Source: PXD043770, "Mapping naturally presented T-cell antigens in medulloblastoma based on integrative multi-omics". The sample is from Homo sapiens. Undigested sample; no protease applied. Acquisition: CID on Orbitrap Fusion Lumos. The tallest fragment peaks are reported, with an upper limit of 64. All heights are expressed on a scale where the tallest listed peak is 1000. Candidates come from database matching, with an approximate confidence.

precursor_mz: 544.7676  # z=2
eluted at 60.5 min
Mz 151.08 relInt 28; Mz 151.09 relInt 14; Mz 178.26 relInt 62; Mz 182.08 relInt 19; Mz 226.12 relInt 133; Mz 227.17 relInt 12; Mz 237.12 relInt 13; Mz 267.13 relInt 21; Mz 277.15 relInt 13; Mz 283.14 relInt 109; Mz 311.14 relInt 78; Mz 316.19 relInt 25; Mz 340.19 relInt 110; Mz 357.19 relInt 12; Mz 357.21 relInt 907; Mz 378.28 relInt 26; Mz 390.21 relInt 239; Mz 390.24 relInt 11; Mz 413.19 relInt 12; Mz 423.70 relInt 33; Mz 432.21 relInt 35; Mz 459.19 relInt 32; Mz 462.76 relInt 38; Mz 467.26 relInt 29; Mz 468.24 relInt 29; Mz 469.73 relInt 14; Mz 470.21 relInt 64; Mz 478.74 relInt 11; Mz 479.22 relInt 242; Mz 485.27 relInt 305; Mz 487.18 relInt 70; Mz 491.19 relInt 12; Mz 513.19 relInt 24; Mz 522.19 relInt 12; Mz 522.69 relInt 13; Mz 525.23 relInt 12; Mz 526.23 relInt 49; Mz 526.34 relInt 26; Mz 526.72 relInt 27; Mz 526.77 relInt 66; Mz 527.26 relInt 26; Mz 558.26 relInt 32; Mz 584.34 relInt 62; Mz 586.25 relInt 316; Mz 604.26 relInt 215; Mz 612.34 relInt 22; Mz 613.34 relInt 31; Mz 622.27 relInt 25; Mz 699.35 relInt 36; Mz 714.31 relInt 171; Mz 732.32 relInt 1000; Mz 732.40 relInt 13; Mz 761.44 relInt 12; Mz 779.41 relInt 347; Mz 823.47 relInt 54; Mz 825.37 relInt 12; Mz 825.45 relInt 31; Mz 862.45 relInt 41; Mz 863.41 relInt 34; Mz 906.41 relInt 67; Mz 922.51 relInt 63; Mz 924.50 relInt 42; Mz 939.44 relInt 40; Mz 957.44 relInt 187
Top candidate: EPDYVQPQL
How sure: very high, 99%
Alternatives: nothing close
PTMs: none
Chemical formula: C49H73N11O17
Intensity explained: 60%
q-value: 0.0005
Species: Homo sapiens
Annotation: [(357.21, "y_3"), (485.27, "y_4"), (584.34, "y_5"), (604.26, "b_5"), (732.32, "b_6"), (957.44, "b_8"), (340.19, "y_3-NH3"), (467.26, "y_4-H2O"), (468.24, "y_4-NH3"), (487.18, "b_4-H2O"), (586.25, "b_5-H2O"), (714.31, "b_6-H2O"), (226.12, "QP internal")]